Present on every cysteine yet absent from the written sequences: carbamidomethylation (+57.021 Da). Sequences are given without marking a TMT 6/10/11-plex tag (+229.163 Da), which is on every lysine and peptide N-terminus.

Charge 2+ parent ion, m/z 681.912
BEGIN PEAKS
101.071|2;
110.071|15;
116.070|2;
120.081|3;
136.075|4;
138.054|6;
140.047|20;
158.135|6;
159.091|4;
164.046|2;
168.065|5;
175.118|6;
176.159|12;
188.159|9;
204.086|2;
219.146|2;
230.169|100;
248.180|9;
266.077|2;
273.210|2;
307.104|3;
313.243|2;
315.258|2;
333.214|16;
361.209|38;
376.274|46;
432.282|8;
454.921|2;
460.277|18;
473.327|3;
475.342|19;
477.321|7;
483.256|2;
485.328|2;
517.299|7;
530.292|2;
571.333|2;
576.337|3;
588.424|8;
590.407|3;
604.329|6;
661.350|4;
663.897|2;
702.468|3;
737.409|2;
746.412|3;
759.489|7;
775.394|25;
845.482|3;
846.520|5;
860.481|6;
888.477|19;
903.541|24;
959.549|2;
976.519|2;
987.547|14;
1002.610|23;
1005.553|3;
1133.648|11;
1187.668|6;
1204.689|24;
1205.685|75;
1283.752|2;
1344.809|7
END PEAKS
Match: MVGSGNIVK
Reliability: 99%
PTMs: only the fixed ones
Theoretical neutral mass: 1361.8107 Da
Intensity explained: 59%
Bonds covered: 8 of 8
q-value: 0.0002
Protein's organism: Nematostella vectensis
Residues whose order the peaks leave open: none
Marked peaks:
BEGIN PEAKS
101.071|2 [?];
110.071|15 [?];
116.070|2 [?];
120.081|3 [?];
136.075|4 [?];
138.054|6 [?];
140.047|20 [?];
158.135|6 [?];
159.091|4 [?];
164.046|2 [?];
168.065|5 [?];
175.118|6 [?];
176.159|12 [?];
188.159|9 [?];
204.086|2 [?];
219.146|2 [?];
230.169|100 [tag ion];
248.180|9 [?];
266.077|2 [?];
273.210|2 [?];
307.104|3 [?];
313.243|2 [?];
315.258|2 [?];
333.214|16 [a1];
361.209|38 [b1];
376.274|46 [y1];
432.282|8 [a2];
454.921|2 [?];
460.277|18 [b2];
473.327|3 [?];
475.342|19 [y2];
477.321|7 [?];
483.256|2 [?];
485.328|2 [?];
517.299|7 [b3];
530.292|2 [?];
571.333|2 [?];
576.337|3 [a4];
588.424|8 [y3];
590.407|3 [?];
604.329|6 [b4];
661.350|4 [b5];
663.897|2 [?];
702.468|3 [y4];
737.409|2 [?];
746.412|3 [?];
759.489|7 [y5];
775.394|25 [b6];
845.482|3 [?];
846.520|5 [y6];
860.481|6 [a7];
888.477|19 [b7];
903.541|24 [y7];
959.549|2 [a8];
976.519|2 [?];
987.547|14 [b8];
1002.610|23 [y8];
1005.553|3 [?];
1133.648|11 [?];
1187.668|6 [?];
1204.689|24 [?];
1205.685|75 [?];
1283.752|2 [?];
1344.809|7 [?]
END PEAKS

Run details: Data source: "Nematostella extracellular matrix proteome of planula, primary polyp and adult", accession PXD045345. The sample originates from Nematostella vectensis. Mesoglea decellularized with N-lauryl-sarcosinate and water washes; proteins solubilized in 1 M DTT at 90 °C, TCA precipitated, SP3 trypsin digestion, TMT10plex labelling pooled as TMT9plex, offline high pH RP fractionation, LC-MS/MS on Q Exactive. Conditions of this sample: material: decellularized mesoglea (extracellular matrix). Peptides were generated by digestion with trypsin. Mass spectrometer used: Q Exactive.